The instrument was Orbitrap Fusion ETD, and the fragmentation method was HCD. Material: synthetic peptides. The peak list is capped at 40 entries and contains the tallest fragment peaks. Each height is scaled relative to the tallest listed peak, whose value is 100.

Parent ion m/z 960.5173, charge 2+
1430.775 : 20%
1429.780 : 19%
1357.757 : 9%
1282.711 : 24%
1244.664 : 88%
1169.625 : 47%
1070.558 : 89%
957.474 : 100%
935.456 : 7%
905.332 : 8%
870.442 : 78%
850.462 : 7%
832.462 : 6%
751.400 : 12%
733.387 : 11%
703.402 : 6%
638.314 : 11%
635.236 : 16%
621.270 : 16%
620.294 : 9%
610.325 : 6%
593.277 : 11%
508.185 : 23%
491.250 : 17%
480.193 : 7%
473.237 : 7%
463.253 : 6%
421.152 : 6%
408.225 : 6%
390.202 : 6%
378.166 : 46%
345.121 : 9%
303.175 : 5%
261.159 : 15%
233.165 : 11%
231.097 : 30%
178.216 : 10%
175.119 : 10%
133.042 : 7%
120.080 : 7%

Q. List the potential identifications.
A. TEFIFLVLSPNQEVQR
Match confidence: near certain, 99%

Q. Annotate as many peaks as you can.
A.
120.080  F immonium
175.119  y1
231.097  b2
233.165  internal FI-CO
261.159  internal FI
303.175  y2
378.166  b3
390.202  internal EFI
408.225  internal FIF
463.253  a4
473.237  b4-H2O
491.250  b4
610.325  a5
638.314  b5
733.387  b6-H2O
751.400  b6
832.462  b7-H2O
850.462  b7
870.442  y7
957.474  y8
1070.558  y9
1169.625  y10
1244.664  b11-NH3
1282.711  y11
1429.780  y12
1430.775  y12 iso1